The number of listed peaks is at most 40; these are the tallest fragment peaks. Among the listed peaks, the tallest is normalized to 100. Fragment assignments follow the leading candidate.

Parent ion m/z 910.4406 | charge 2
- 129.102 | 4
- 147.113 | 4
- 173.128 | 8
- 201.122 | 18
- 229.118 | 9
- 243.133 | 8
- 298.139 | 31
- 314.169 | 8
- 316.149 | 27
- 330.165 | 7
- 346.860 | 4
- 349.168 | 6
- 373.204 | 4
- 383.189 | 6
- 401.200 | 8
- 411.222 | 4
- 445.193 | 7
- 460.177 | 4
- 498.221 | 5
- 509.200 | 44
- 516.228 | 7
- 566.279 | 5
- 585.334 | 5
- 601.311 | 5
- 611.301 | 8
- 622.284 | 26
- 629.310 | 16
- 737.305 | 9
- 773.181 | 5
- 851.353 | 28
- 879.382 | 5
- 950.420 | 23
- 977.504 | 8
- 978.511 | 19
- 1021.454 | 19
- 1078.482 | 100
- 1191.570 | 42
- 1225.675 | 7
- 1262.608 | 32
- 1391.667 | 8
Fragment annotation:
mz,ion
147.113,y1
349.168,y3
509.200,y4
622.284,y5
737.305,y6
851.353,y7
950.420,y8
1021.454,y9
1078.482,y10
1191.570,y11
1262.608,y12
1391.667,y13
229.118,b2
316.149,b3
629.310,b6
129.102,y1-H2O
298.139,b3-H2O
411.222,b4-H2O
611.301,b6-H2O
201.122,a2
243.133,internal LE
314.169,internal LEA
330.165,internal SLE
401.200,internal SLEA
445.193,internal DSLE
Peptide matches:
1) LDSLEALGAVNDIC(+57.02)SDK (firm, 99%)
PTMs: carbamidomethylation on C14
Intensity explained: 84%
Backbone bonds with an ion: 14 of 16
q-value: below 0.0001

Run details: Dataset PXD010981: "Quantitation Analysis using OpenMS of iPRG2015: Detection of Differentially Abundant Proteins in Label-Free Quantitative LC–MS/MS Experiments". The sample originates from Saccharomyces cerevisiae. Enzyme: trypsin. The instrument in this experiment was Q Exactive; ions were fragmented by HCD.